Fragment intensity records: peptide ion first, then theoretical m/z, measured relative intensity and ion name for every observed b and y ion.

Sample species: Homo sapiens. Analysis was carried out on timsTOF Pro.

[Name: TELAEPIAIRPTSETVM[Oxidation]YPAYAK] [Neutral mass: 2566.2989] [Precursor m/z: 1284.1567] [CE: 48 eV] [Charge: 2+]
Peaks
231.0975 : 999 "b2"
381.2133 : 654 "y3"
544.2613 : 323 "b5"
549.3031 : 250 "y5"
712.3665 : 375 "y6"
754.3981 : 433 "b7"
859.4019 : 485 "y7"
1275.5925 : 580 "y11"
$$$$

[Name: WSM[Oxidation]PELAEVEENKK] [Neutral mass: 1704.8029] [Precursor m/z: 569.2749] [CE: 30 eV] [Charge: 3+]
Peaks
274.1186 : 247 "b2"
275.2078 : 238 "y2"
421.1540 : 390 "b3"
438.2271 : 999 "y7++"
473.7456 : 657 "y8++"
518.2068 : 552 "b4"
518.2933 : 342 "y4"
647.2494 : 533 "b5"
647.3359 : 619 "y5"
716.8530 : 105 "y12++"
746.4043 : 514 "y6"
760.3334 : 447 "b6"
760.3691 : 561 "y13++"
831.3705 : 276 "b7"
875.4469 : 647 "y7"
946.4840 : 447 "y8"
960.4131 : 228 "b8"
1188.6107 : 105 "y10"
$$$$

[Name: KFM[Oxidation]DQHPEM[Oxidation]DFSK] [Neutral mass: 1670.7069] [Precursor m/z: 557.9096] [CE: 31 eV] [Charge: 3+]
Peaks
234.1448 : 373 "y2"
381.2133 : 633 "y3"
423.2061 : 286 "b3"
435.1891 : 926 "y7++"
450.7053 : 420 "b7++"
496.2402 : 220 "y4"
503.7186 : 166 "y8++"
515.2266 : 999 "b8++"
538.2330 : 360 "b4"
567.7479 : 346 "y9++"
625.2614 : 346 "y10++"
643.2756 : 333 "y5"
646.2578 : 593 "b10++"
666.2916 : 460 "b5"
698.7791 : 500 "y11++"
763.3079 : 340 "b12++"
772.3132 : 213 "y12++"
772.3182 : 759 "y6"
803.3505 : 353 "b6"
869.3710 : 626 "y7"
1006.4299 : 320 "y8"
1029.4458 : 193 "b8"
$$$$

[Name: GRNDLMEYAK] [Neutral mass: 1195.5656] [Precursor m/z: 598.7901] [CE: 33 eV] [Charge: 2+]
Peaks
214.1299 : 481 "b2"
218.1499 : 241 "y2"
381.2133 : 496 "y3"
443.1997 : 190 "b4"
510.2558 : 394 "y4"
556.2838 : 999 "b5"
687.3243 : 481 "b6"
754.3804 : 153 "y6"
816.3669 : 795 "b7"
869.4073 : 175 "y7"
979.4302 : 73 "b8"
1050.4673 : 153 "b9"
$$$$

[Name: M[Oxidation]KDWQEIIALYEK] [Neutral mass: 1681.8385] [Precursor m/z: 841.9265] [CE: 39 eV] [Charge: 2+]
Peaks
276.1376 : 650 "b2"
276.1554 : 571 "y2"
391.1646 : 745 "b3"
439.2187 : 373 "y3"
552.3028 : 341 "y4"
577.2439 : 468 "b4"
623.3399 : 999 "y5"
705.3025 : 79 "b5"
736.4240 : 444 "y6"
834.3451 : 428 "b6"
849.5081 : 87 "y7"
947.4291 : 396 "b7"
978.5506 : 412 "y8"
1060.5132 : 285 "b8"
1106.6093 : 840 "y9"
1131.5503 : 380 "b9"
1244.6344 : 452 "b10"
1292.6885 : 666 "y10"
1407.6978 : 642 "b11"
1407.7155 : 166 "y11"
1536.7402 : 87 "b12"
$$$$

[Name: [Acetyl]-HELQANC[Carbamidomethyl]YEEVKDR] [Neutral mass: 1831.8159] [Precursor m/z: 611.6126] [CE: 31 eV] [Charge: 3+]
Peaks
275.6346 : 539 "b4++"
290.1459 : 672 "y2"
309.1194 : 539 "b2"
368.1747 : 405 "b6++"
418.2408 : 666 "y3"
422.2034 : 339 "b3"
448.1900 : 416 "b7++"
469.7325 : 416 "y7++"
517.3093 : 433 "y4"
549.7479 : 738 "y8++"
550.2620 : 699 "b4"
606.7693 : 455 "y9++"
621.2991 : 999 "b5"
642.2879 : 300 "y10++"
646.3519 : 677 "y5"
706.3171 : 522 "y11++"
735.3420 : 289 "b6"
762.8592 : 539 "y12++"
775.3945 : 677 "y6"
827.3805 : 250 "y13++"
895.3727 : 372 "b7"
938.4578 : 383 "y7"
1098.4884 : 266 "y8"
1187.4786 : 272 "b9"
1212.5314 : 117 "y9"
1283.5685 : 228 "y10"
1316.5212 : 266 "b10"
$$$$

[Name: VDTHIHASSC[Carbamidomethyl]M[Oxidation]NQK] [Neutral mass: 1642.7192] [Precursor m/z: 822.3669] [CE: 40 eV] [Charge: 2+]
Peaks
275.1714 : 360 "y2"
389.2143 : 426 "y3"
453.2092 : 999 "b4"
536.2497 : 404 "y4"
566.2933 : 764 "b5"
696.2803 : 338 "y5"
703.3522 : 441 "b6"
774.3893 : 81 "b7"
783.3124 : 198 "y6"
861.4213 : 162 "b8"
870.3444 : 184 "y7"
941.3815 : 169 "y8"
948.4534 : 309 "b9"
1078.4404 : 610 "y9"
1191.5245 : 162 "y10"
1255.5194 : 184 "b11"
1369.5624 : 81 "b12"
$$$$

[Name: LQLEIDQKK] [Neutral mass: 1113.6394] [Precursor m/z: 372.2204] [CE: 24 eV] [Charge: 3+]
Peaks
242.1499 : 226 "b2"
275.2078 : 301 "y2"
355.2340 : 271 "b3"
380.7136 : 211 "y6++"
403.2664 : 311 "y3"
501.2849 : 105 "y8++"
518.2933 : 999 "y4"
631.3774 : 618 "y5"
760.4199 : 437 "y6"
873.5040 : 120 "y7"
$$$$

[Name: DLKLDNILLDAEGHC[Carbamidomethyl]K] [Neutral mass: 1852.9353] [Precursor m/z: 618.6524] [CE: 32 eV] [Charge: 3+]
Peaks
229.1183 : 367 "b2"
307.1435 : 497 "y2"
351.1554 : 751 "y6++"
357.2133 : 175 "b3"
408.6689 : 390 "y7++"
444.2024 : 231 "y3"
465.2109 : 265 "y8++"
470.2973 : 339 "b4"
501.2238 : 621 "y4"
521.7529 : 169 "y9++"
585.3243 : 519 "b5"
630.2664 : 435 "y5"
692.8299 : 316 "y12++"
699.3672 : 807 "b6"
701.3035 : 502 "y6"
812.4512 : 999 "b7"
813.4194 : 147 "y14++"
816.3305 : 502 "y7"
925.5353 : 378 "b8"
929.4146 : 333 "y8"
1042.4987 : 254 "y9"
$$$$

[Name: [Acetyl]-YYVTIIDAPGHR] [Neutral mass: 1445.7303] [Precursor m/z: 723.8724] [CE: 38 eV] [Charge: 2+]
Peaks
312.1779 : 34 "y2"
369.1445 : 337 "b2"
369.1993 : 42 "y3"
466.2521 : 277 "y4"
468.2129 : 135 "b3"
537.2892 : 999 "y5"
569.2606 : 185 "b4"
652.3162 : 435 "y6"
682.3447 : 37 "b5"
765.4002 : 696 "y7"
795.4287 : 73 "b6"
878.4843 : 156 "y8"
979.5320 : 385 "y9"
981.4928 : 14 "b8"
1078.6003 : 181 "y10"
1241.6637 : 76 "y11"
1272.6260 : 52 "b11"
$$$$

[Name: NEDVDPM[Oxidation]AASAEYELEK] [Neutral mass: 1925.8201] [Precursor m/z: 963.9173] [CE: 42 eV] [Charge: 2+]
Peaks
359.1198 : 999 "b3"
389.2395 : 393 "y3"
458.1881 : 434 "b4"
518.2820 : 573 "y4"
573.2151 : 532 "b5"
810.3880 : 287 "y6"
881.4251 : 180 "y7"
968.4571 : 328 "y8"
1039.4943 : 500 "y9"
1046.4095 : 98 "b10"
1110.5314 : 581 "y10"
1354.6195 : 360 "y12"
1469.6465 : 188 "y13"
$$$$